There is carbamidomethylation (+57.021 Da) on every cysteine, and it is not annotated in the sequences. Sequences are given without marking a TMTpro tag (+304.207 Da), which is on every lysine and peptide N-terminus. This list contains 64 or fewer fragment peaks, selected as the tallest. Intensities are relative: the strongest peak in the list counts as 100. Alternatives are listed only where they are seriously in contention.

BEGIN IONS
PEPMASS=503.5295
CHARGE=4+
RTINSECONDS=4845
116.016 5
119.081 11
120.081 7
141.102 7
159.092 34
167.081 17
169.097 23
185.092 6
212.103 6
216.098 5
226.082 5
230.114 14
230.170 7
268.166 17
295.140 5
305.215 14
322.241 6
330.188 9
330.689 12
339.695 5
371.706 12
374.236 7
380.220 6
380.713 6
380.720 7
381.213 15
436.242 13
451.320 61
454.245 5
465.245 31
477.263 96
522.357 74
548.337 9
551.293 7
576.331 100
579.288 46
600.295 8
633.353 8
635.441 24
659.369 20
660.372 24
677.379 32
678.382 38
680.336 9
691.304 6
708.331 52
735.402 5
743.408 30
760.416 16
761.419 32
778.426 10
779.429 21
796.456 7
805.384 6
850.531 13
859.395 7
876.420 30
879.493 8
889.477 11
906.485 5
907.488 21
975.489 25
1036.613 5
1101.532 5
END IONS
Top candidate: CNEPAVWSQLAK (prob. 0.99)
Mods: only the fixed ones | Mass error: +1.7 ppm | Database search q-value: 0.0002 | Organism: Rattus norvegicus | Precursor neutral mass: 2010.089 Da | Stretches of unproven order: S8-Q9
What each peak is:
y2+: 522.36
y1+: 451.32
b3+: 708.33
b2+: 579.29
immonium W: 159.09
b1+: 465.25
b5+: 876.42
b6+: 975.49
y3+: 635.44
internal PAV: 268.17
intact tag: 305.22
y5+: 850.53
a3+: 680.34
a2+: 551.29
b5-NH3+: 859.40
b3-NH3+: 691.30
b4+: 805.38
y6+: 1036.61
internal PAVW: 454.25

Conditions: Derived from Rattus norvegicus. Sample conditions: material: hippocampus; time: young adult (8 weeks old at start); tmt mix: ethanol gavage and water gavage rats; fraction: 6. Cleaved with trypsin. Spectra were acquired on Q Exactive HF.